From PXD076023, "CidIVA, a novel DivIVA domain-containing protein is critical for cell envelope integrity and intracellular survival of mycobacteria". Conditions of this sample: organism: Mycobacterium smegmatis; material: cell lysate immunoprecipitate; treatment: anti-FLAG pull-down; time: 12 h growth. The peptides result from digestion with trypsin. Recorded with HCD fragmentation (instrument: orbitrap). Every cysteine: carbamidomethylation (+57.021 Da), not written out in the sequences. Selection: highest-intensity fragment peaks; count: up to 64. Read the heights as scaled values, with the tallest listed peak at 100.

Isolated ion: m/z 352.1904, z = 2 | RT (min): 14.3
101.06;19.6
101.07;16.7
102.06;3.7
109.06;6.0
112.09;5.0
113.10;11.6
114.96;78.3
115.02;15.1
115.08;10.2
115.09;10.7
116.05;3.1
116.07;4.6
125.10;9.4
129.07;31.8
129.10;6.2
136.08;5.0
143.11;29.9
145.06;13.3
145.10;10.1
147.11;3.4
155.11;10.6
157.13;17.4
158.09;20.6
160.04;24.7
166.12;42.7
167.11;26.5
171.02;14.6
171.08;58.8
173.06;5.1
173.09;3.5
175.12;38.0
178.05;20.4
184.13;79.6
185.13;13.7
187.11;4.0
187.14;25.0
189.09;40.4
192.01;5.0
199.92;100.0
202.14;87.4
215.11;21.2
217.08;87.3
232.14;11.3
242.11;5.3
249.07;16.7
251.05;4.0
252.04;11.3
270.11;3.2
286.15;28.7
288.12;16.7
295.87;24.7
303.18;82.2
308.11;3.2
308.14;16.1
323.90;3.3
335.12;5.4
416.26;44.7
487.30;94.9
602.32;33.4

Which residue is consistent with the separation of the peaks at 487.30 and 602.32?
They sit 115.02 apart, and that matches aspartate (D) (residue mass 115.03).

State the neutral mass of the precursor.
With 1.00728 as the proton mass, (m/z − 1.00728) × 2 = 702.366 Da.

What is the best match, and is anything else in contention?
TDAIAGR (confidence 99%)

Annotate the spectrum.
imm(R-NH3) 112.09
y1-NH3 158.09
y1 175.12
a2 189.09
y2-NH3 215.11
b2 217.08
y2 232.14
b3-H2O 270.11
y3-NH3 286.15
b3 288.12
y3 303.18
y4 416.26
y5 487.30
y6 602.32